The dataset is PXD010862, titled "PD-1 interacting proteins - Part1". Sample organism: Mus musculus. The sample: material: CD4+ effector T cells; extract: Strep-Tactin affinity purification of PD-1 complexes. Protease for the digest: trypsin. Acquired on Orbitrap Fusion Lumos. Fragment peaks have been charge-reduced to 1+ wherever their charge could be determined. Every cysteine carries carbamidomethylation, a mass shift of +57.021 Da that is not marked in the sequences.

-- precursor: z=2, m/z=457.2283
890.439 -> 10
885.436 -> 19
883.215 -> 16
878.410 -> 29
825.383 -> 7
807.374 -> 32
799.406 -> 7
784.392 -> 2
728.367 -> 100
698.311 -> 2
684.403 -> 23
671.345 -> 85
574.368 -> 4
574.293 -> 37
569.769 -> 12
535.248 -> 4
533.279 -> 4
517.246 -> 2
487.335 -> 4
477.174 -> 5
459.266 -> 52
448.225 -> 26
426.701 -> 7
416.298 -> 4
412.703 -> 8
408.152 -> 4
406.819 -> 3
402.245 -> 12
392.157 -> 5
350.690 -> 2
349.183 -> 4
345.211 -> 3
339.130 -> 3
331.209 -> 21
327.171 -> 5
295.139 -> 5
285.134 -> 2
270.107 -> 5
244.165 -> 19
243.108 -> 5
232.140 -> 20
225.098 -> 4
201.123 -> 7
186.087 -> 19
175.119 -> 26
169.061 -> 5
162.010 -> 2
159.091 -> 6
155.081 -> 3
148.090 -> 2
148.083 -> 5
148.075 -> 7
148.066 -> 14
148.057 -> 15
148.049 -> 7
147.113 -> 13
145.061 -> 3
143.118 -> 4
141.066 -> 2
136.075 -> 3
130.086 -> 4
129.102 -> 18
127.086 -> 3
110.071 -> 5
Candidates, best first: {"ANGPDGAVGR": "99%"}
Mass error: +0.8 ppm; Intensity explained: 56%; Species: Mus musculus
Interpreted peaks: 127.086 is internal-GP-CO | 155.081 is internal-GP | 169.061 is b(2)-NH3 | 175.119 is y(1) | 186.087 is b(2) | 225.098 is b(3)-H2O | 232.140 is y(2) | 243.108 is b(3) | 270.107 is internal-GPD | 327.171 is y(7)-H2O++ | 331.209 is y(3) | 402.245 is y(4) | 412.703 is y(9)-H2O++ | 448.225 is parent-H2O++ | 459.266 is y(5) | 574.293 is y(6) | 671.345 is y(7) | 728.367 is y(8) | 825.383 is y(9)-NH3